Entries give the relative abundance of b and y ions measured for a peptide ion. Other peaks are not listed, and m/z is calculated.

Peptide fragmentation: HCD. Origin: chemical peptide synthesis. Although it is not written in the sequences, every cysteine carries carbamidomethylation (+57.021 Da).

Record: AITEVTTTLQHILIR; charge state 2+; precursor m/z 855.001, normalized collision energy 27
(175.119,22%) "y1", (185.128,12%) "b2", (286.176,13%) "b3", (288.203,9%) "y2", (401.287,28%) "y3", (415.219,34%) "b4",
(514.287,21%) "b5", (514.371,13%) "y4", (547.838,4%) "y9++", (598.362,14%) "y10++", (615.335,13%) "b6", (647.896,18%) "y11++",
(651.430,31%) "y5", (712.417,18%) "y12++", (762.941,70%) "y13++", (779.489,35%) "y6", (817.430,2%) "b8", (819.483,6%) "y14++",
(892.573,34%) "y7", (993.620,39%) "y8", (1094.668,49%) "y9", (1195.716,100%) "y10", (1294.784,21%) "y11", (1308.716,12%) "b12",
(1421.800,6%) "b13", (1423.827,9%) "y12", (1524.874,8%) "y13", (1534.884,7%) "b14"

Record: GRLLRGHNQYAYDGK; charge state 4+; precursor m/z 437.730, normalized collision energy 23
(147.113,4%) "y1", (204.134,57%) "y2", (241.616,4%) "y4++", (264.165,1%) "b7+++", (277.134,3%) "y5++", (298.703,1%) "b5++",
(302.179,11%) "b8+++", (319.161,12%) "y3", (327.214,1%) "b3", (344.865,100%) "b9+++", (358.666,5%) "y6++", (395.743,42%) "b7++",
(399.220,38%) "b10+++", (422.695,1%) "y7++", (422.899,27%) "b11+++", (452.765,29%) "b8++", (477.253,1%) "b12+++", (479.717,4%) "y8++",
(482.225,35%) "y4", (515.595,42%) "b13+++", (516.794,65%) "b9++", (534.603,2%) "b14+++", (553.262,43%) "y5", (598.326,17%) "b10++",
(633.844,22%) "b11++", (715.376,3%) "b12++", (716.325,20%) "y6", (772.889,1%) "b13++", (844.384,1%) "y7"

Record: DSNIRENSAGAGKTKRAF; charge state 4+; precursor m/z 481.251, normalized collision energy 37
(166.086,5%) "y1", (203.066,22%) "b2", (293.512,2%) "y8+++", (293.651,1%) "b5++", (311.687,6%) "y5++", (317.109,4%) "b3",
(336.198,1%) "y10+++", (375.735,12%) "y6++", (393.224,10%) "y3", (404.245,39%) "y7++", (439.764,25%) "y8++", (458.710,1%) "b8++",
(468.275,100%) "y9++", (498.271,26%) "y14+++", (503.793,36%) "y10++", (521.319,28%) "y4", (535.966,41%) "y15+++", (547.309,19%) "y11++",
(562.627,9%) "b16+++", (573.980,51%) "y16+++", (586.294,5%) "b5", (586.306,5%) "b17+++", (602.990,17%) "y17+++", (622.367,94%) "y5",
(668.852,6%) "y13++", (715.337,7%) "b6", (750.462,13%) "y6", (807.484,39%) "y7", (829.380,5%) "b7", (878.521,7%) "y8",
(916.412,2%) "b8", (935.542,19%) "y9", (1006.579,2%) "y10"

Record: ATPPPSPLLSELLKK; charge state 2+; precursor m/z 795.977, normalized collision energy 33
(147.113,6%) "y1", (173.092,2%) "b2", (270.145,1%) "b3", (275.208,8%) "y2", (367.198,1%) "b4", (388.292,2%) "y3",
(501.376,2%) "y4", (520.839,7%) "y9++", (564.355,2%) "y10++", (612.882,12%) "y11++", (630.419,1%) "y5", (661.408,75%) "y12++",
(709.935,100%) "y13++", (717.451,3%) "y6", (760.458,1%) "y14++", (830.535,2%) "y7", (943.619,1%) "y8", (1040.671,6%) "y9",
(1127.703,3%) "y10", (1224.756,16%) "y11", (1321.809,11%) "y12", (1418.862,2%) "y13"

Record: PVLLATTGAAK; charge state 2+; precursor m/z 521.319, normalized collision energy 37
(147.113,9%) "y1", (197.128,100%) "b2", (218.150,14%) "y2", (289.187,10%) "y3", (310.213,37%) "b3", (346.208,24%) "y4",
(423.297,4%) "b4", (447.256,23%) "y5", (494.334,1%) "b5", (548.304,27%) "y6", (619.341,46%) "y7", (732.425,38%) "y8",
(753.451,1%) "b8", (845.509,50%) "y9", (944.578,11%) "y10"

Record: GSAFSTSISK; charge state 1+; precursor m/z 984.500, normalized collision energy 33
(147.113,15%) "y1", (216.098,16%) "b3", (234.145,91%) "y2", (347.229,45%) "y3", (363.166,45%) "b4", (434.261,100%) "y4",
(450.198,47%) "b5", (535.309,69%) "y5", (551.246,15%) "b6", (622.341,87%) "y6", (638.278,24%) "b7", (751.362,8%) "b8",
(769.409,32%) "y7", (840.446,16%) "y8"

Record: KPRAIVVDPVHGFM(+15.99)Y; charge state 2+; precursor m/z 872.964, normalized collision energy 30
(329.117,11%) "y2", (382.256,3%) "b3", (440.274,1%) "b8++", (453.293,1%) "b4", (476.185,3%) "y3", (488.801,5%) "b9++",
(533.206,3%) "y4", (566.377,3%) "b5", (606.864,16%) "b11++", (635.375,27%) "b12++", (665.446,4%) "b6", (670.265,27%) "y5",
(708.909,22%) "b13++", (760.390,3%) "y13++", (764.514,10%) "b7", (782.427,18%) "b14++", (808.916,2%) "y14++", (866.387,40%) "y7",
(879.541,100%) "b8", (981.413,4%) "y8", (1075.662,35%) "b10", (1080.482,2%) "y9", (1179.550,1%) "y10", (1212.721,13%) "b11",
(1269.743,2%) "b12"

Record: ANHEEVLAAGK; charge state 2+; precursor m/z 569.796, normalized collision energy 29
(147.113,8%) "y1", (186.087,4%) "b2", (204.134,24%) "y2", (275.171,19%) "y3", (323.146,15%) "b3", (346.208,13%) "y4",
(397.196,1%) "b7++", (432.714,2%) "b8++", (452.189,9%) "b4", (459.293,8%) "y5", (477.256,100%) "y9++", (534.278,18%) "y10++",
(558.361,7%) "y6", (581.231,8%) "b5", (680.300,12%) "b6", (687.404,18%) "y7", (793.384,11%) "b7", (816.446,30%) "y8",
(864.421,13%) "b8", (935.458,9%) "b9", (953.505,11%) "y9", (992.480,3%) "b10"